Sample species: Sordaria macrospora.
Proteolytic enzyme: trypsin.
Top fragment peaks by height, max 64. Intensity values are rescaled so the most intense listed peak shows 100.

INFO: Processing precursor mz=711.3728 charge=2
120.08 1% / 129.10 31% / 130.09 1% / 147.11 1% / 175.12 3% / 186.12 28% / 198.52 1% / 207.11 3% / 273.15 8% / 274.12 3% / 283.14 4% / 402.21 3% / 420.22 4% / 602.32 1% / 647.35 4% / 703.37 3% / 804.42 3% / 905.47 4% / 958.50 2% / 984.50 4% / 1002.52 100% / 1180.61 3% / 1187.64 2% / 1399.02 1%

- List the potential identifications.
  FSGKPTTTAEQVR, probability 99%

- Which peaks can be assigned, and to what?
  120.08 immonium F | 175.12 y1 | 186.12 internal GK | 207.11 a2 | 273.15 internal SGK | 274.12 b3-H2O | 402.21 b4-H2O | 420.22 b4 | 602.32 y5 | 703.37 y6 | 804.42 y7 | 905.47 y8 | 984.50 y9-H2O | 1002.52 y9 | 1187.64 y11

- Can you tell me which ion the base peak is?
  You are looking at y9 at m/z 1002.52, which corresponds to the last 9 residues (PTTTAEQVR), charge 1+.

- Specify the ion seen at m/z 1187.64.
  The ion y11 accounts for m/z 1187.64: the last 11 residues (GKPTTTAEQVR), charge 1+.